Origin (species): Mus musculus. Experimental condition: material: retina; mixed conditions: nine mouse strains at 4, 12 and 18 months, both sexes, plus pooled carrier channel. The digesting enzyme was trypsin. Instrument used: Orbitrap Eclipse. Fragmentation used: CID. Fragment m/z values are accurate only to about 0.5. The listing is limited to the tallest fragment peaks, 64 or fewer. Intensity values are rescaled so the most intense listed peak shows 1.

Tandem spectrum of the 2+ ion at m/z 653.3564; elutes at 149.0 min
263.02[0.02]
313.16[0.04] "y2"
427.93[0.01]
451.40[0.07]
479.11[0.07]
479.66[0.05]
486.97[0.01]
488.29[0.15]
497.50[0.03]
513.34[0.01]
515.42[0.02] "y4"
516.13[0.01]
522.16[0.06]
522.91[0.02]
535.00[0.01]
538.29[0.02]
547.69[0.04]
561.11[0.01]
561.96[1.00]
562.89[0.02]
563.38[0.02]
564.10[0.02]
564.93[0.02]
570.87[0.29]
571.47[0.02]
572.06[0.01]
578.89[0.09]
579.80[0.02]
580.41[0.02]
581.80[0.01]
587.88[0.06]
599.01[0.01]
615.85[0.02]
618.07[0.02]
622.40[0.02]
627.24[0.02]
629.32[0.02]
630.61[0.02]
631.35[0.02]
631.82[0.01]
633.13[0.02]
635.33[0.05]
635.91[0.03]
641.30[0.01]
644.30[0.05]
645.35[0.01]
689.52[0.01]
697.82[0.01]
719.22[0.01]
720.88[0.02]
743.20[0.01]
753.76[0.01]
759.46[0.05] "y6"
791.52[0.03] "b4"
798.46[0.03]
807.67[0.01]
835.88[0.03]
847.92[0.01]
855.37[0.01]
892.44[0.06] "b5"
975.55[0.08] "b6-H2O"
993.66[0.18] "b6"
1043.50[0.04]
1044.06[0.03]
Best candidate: (+304.21)-IEPFTTFF (50%) / none of these (50%)
Neutral mass: 1304.698 Da